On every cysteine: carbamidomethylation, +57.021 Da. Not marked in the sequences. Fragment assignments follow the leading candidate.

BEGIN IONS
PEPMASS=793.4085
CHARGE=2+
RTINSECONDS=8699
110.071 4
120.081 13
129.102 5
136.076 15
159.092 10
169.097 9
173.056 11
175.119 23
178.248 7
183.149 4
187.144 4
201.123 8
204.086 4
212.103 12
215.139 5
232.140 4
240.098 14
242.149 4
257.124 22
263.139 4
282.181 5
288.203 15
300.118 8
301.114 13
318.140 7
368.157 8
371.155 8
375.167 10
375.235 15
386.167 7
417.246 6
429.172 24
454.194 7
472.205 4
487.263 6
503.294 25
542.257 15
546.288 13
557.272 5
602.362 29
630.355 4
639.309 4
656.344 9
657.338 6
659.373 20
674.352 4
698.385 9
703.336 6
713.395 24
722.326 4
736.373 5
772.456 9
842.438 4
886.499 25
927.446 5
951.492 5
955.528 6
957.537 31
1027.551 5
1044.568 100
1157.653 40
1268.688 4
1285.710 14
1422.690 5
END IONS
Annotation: y1 +R = 175.119, y2 +L = 288.203, y3 +E = 417.246, y4 +E = 546.288, y5 +I = 659.373, y6 +I = 772.456, y7 +N = 886.499, y8 +A = 957.537, y9 +S = 1044.568, y10 +L = 1157.653, y11 +Q = 1285.710, b1 +[Carbamyl]-E = 173.056, b2 +Q = 301.114, b3 +Q = 429.172, b4 +L = 542.257, b8 = 927.446, y9-NH3 = 1027.551, y11-NH3 = 1268.688, y12-H2O++ = 698.385, int(LS) = 201.123, int(QL) = 242.149, int(QQ) = 257.124
Rank 1: [Carbamyl]-EQQLSANIIEELR
ID confidence: 90%
Alternative assignments: nothing close
Monoisotopic mass: 1584.8107 Da
Precursor mass error: -5.2 ppm
Backbone bonds with an ion: 12 of 12
Source protein: Sushi repeat-containing protein SRPX2 (SRPX2, O60687)
Order taken from the database: none

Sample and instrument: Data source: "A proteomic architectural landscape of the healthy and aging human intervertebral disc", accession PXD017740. The sample analysed here came from Homo sapiens. Spatial proteomics of human lumbar intervertebral discs from a young and an aged cadaver, sampling 11 locations (outer and inner annulus fibrosus, nucleus pulposus and transition zone) across three disc levels to build a reference proteome and describe age-related changes. Experimental condition: material: intervertebral disc; extract: 4M guanidine hydrochloride extract, tryptic peptides; fraction: high pH reversed-phase fraction 2. Proteins were cut into peptides with trypsin. Precursors were fragmented using HCD; instrument: Orbitrap Fusion Lumos.